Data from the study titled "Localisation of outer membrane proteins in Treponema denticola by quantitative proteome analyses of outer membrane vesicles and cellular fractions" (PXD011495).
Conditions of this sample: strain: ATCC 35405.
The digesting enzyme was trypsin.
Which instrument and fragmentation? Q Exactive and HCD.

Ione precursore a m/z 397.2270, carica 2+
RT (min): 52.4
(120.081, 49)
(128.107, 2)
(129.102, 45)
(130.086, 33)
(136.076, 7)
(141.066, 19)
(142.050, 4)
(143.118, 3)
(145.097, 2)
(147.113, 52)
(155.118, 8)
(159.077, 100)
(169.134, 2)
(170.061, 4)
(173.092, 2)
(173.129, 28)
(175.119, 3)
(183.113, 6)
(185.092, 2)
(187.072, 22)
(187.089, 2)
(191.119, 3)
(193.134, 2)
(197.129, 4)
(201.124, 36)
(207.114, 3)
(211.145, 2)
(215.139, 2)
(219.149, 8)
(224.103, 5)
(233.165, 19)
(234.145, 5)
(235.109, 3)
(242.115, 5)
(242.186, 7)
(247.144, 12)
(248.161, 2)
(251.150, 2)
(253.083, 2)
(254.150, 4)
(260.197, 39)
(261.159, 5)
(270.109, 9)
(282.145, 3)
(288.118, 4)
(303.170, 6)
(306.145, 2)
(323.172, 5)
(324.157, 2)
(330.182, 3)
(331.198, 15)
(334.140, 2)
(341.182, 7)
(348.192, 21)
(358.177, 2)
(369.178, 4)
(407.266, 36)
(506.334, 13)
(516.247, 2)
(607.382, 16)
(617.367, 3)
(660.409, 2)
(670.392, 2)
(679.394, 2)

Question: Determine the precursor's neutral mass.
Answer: It comes to 792.439 Da, via (m/z − 1.00728) × 2.

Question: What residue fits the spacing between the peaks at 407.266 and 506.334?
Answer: The separation is 99.068, consistent with valine (V) at residue mass 99.068.

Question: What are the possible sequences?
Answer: DATVFLK, probability 95%

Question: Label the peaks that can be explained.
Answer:
147.11,y1 +K
260.20,y2 +L
407.27,y3 +F
506.33,y4 +V
607.38,y5 +T
187.07,b2 +DA
288.12,b3 +T
129.10,y1-H2O
130.09,y1-NH3
242.19,y2-H2O
660.41,y6-H2O
331.20,y6-NH3 2+
270.11,b3-H2O
369.18,b4-H2O
516.25,b5-H2O
159.08,a2
145.10,internal-AT-CO
173.09,internal-AT
173.13,internal-TV-CO
183.11,internal-TV-H2O
201.12,internal-TV
219.15,internal-VF-CO
233.17,internal-FL-CO
247.14,internal-VF
261.16,internal-FL
330.18,internal-TVF-H2O
348.19,internal-TVF
120.08,F immonium

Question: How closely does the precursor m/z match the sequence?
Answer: With a calculated m/z of 397.2264, the error comes to +1.6 ppm.

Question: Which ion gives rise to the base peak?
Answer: It is a2 at m/z 159.077: the first 2 residues (DA), charge 1+, minus CO.

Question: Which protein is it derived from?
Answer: Large ribosomal subunit protein uL3 (rplC, Q73PN1), residues 195 to 201 (not unique: other genes encoding it, 1).

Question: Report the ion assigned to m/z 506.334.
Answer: At m/z 506.334: y4, corresponding to the last 4 residues (VFLK), charge 1+.